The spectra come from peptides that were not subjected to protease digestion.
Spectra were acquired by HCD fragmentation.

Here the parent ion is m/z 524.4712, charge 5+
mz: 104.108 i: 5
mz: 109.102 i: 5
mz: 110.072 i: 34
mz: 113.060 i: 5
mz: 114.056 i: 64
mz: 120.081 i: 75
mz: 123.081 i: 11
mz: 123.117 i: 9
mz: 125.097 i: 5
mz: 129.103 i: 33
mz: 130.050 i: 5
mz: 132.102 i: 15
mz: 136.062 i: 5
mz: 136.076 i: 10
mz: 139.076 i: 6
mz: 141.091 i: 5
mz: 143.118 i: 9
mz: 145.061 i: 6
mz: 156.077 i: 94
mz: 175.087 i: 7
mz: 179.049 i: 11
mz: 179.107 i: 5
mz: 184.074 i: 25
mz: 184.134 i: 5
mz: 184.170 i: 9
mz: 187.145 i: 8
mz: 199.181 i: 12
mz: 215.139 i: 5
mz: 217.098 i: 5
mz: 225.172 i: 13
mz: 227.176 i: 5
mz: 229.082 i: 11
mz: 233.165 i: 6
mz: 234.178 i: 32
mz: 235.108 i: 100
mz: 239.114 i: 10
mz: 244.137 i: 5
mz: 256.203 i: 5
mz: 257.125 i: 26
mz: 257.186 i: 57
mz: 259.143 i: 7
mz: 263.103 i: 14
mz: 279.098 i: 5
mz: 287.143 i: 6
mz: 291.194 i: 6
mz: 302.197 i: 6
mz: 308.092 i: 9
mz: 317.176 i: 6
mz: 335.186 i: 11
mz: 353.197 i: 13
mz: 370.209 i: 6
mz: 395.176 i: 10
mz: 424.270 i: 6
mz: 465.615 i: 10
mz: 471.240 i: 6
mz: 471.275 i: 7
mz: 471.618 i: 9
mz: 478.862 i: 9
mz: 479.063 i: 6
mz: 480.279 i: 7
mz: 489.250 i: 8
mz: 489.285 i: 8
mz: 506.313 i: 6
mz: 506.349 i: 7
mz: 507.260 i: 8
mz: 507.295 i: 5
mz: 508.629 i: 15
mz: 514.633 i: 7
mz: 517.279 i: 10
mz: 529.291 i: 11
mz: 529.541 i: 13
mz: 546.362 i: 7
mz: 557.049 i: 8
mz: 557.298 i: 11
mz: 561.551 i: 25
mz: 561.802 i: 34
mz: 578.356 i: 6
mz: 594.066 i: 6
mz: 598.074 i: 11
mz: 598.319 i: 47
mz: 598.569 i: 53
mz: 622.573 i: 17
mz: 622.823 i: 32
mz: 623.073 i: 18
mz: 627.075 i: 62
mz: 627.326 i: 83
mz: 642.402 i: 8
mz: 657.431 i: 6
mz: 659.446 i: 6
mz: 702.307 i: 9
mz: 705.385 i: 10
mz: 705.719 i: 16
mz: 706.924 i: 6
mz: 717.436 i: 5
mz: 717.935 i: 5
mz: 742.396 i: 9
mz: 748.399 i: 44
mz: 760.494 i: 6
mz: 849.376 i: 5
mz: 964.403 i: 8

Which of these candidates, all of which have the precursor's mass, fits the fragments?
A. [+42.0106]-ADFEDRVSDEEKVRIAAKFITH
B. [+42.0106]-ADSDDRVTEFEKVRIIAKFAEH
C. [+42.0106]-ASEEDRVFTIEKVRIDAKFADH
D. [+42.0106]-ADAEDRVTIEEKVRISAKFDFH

Select A ([+42.0106]-ADFEDRVSDEEKVRIAAKFITH). How many b and y ions does each candidate match? 14 for A, 3 for B, 2 for C and 3 for D.

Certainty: 99%
Ion assignments:
* 156.077 = y1
* 120.081 = imm. F
* 114.056 = b1
* 748.399 = y19+++
* 110.072 = imm. H
* 257.125 = y2
* 705.719 = y18+++ isotope
* 229.082 = b2
* 517.279 = y4
* 705.385 = y18+++
* 239.114 = y2-H2O
* 471.618 = y12+++
* 642.402 = y11++
* 514.633 = y13+++
* 259.143 = y4++
* 706.924 = y12++
* 370.209 = y3
* 578.356 = y10++